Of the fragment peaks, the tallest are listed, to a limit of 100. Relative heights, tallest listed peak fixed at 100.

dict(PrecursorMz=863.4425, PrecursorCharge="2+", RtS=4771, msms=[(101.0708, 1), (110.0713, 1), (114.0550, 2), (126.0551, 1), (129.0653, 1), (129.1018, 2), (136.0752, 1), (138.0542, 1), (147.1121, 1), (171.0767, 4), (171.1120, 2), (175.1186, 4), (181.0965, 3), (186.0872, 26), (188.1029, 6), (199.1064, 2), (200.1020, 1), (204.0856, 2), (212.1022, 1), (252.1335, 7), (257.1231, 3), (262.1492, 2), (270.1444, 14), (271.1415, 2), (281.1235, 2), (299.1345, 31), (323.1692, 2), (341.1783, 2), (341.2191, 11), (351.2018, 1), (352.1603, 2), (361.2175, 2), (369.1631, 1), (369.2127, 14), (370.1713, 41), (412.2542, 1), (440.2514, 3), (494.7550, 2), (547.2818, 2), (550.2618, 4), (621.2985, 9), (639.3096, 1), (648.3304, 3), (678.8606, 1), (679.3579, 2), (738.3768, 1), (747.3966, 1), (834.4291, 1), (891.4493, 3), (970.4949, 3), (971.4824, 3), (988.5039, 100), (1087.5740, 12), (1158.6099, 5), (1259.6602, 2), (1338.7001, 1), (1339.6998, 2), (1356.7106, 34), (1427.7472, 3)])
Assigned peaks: 101.07 -> immonium Q, 114.06 -> b1+, 171.08 -> b2+, 171.11 -> internal AV, 175.12 -> y1+, 181.10 -> internal PT-H2O, 186.09 -> internal GQ, 199.11 -> internal PT, 200.10 -> internal QA, 252.13 -> internal APT-H2O, 257.12 -> internal GQA, 262.15 -> y2+, 270.14 -> internal APT, 271.14 -> a3+, 281.12 -> b3-H2O+, 299.13 -> b3+, 341.18 -> internal APTA, 352.16 -> b4-H2O+, 361.22 -> y3+, 369.21 -> internal PTAV, 370.17 -> b4+, 494.76 -> y10++, 547.28 -> y5+, 550.26 -> b6-H2O+, 621.30 -> b7-H2O+, 639.31 -> b7+, 648.33 -> y6+, 678.86 -> y14++, 679.36 -> y14++ 13C, 738.38 -> b8+, 747.40 -> y7+, 834.43 -> y8+, 891.45 -> y9+, 970.49 -> y10-H2O+, 971.48 -> y10-NH3+, 988.50 -> y10+, 1087.57 -> y11+, 1158.61 -> y12+, 1259.66 -> y13+, 1338.70 -> y14-H2O+, 1339.70 -> y14-H2O+ 13C, 1356.71 -> y14+, 1427.75 -> y15+
ID: [Acetyl]-AGQAPTAVPGSVTGEVSR 0.99
Calculated mass: 1724.8693 Da
Mass error: +0.6 ppm
Explained intensity: 91%
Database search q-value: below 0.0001
Source protein: Membrane-spanning 4-domains subfamily A member 10 (Ms4a10, Q99N03)
Protein positions: 2-19

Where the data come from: The sample is from Mus musculus. Conditions of this sample: genotype: wild type; material: intestine; extract: integral membrane fraction (carbonate-extracted); time: adult. Enzymatic digestion was performed using trypsin.